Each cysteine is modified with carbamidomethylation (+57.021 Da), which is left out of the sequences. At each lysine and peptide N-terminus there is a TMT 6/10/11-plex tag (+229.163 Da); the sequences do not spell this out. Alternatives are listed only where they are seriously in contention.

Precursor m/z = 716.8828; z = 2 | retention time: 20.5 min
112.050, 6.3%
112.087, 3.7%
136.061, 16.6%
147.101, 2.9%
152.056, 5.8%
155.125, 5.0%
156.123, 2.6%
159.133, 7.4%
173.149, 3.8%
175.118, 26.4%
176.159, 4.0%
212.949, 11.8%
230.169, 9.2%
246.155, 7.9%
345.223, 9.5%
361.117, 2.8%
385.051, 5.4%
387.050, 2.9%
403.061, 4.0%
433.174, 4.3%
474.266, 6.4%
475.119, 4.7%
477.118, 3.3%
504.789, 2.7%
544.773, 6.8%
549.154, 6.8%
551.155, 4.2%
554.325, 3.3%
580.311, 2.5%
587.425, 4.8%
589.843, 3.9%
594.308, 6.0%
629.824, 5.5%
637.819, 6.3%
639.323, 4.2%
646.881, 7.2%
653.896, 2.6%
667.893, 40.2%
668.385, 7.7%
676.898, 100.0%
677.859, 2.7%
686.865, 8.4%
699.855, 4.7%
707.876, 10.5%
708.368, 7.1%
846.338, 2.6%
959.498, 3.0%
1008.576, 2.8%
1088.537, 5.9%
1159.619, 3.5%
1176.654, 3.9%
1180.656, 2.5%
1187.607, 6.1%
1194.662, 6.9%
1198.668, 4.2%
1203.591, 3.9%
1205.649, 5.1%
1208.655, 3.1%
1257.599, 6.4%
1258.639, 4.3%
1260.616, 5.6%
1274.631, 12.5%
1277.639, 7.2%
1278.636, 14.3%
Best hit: KY[+79.9663]EEVAR (0.99)
Modifications: phosphorylation on Y2; Molecular formula: C55[13C]8H104N13[15N]2O20P; Theoretical neutral mass: 1431.7529 Da; Bond coverage: 5 of 6; Order not shown by the fragments: Y2-E3
Marked peaks:
112.050, 6.3% ?
112.087, 3.7% imm(R-NH3)
136.061, 16.6% ?
147.101, 2.9% ?
152.056, 5.8% ?
155.125, 5.0% ?
156.123, 2.6% ?
159.133, 7.4% ?
173.149, 3.8% ?
175.118, 26.4% y1
176.159, 4.0% ?
212.949, 11.8% ?
230.169, 9.2% cleaved tag
246.155, 7.9% y2
345.223, 9.5% y3
361.117, 2.8% ?
385.051, 5.4% ?
387.050, 2.9% ?
403.061, 4.0% ?
433.174, 4.3% ?
474.266, 6.4% y4
475.119, 4.7% ?
477.118, 3.3% ?
504.789, 2.7% ?
544.773, 6.8% b4^2
549.154, 6.8% ?
551.155, 4.2% ?
554.325, 3.3% ?
580.311, 2.5% ?
587.425, 4.8% b1
589.843, 3.9% ?
594.308, 6.0% b5^2
629.824, 5.5% b6^2
637.819, 6.3% ?
639.323, 4.2% ?
646.881, 7.2% ?
653.896, 2.6% ?
667.893, 40.2% parent-H3PO4^2
668.385, 7.7% ?
676.898, 100.0% ?
677.859, 2.7% ?
686.865, 8.4% ?
699.855, 4.7% ?
707.876, 10.5% parent-H2O^2
708.368, 7.1% parent-NH3^2
846.338, 2.6% y6
959.498, 3.0% b3
1008.576, 2.8% ?
1088.537, 5.9% b4
1159.619, 3.5% a5
1176.654, 3.9% ?
1180.656, 2.5% ?
1187.607, 6.1% b5
1194.662, 6.9% ?
1198.668, 4.2% ?
1203.591, 3.9% ?
1205.649, 5.1% ?
1208.655, 3.1% ?
1257.599, 6.4% ?
1258.639, 4.3% b6
1260.616, 5.6% ?
1274.631, 12.5% ?
1277.639, 7.2% ?
1278.636, 14.3% ?

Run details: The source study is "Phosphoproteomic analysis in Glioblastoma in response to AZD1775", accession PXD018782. Species: Homo sapiens. Experimental condition: strain: patient-derived xenograft line GBM12; material: glioblastoma xenograft tumour tissue; health: glioblastoma; method: TMT5plex labelling. For digestion, trypsin was used. MS2 fragmentation method: HCD.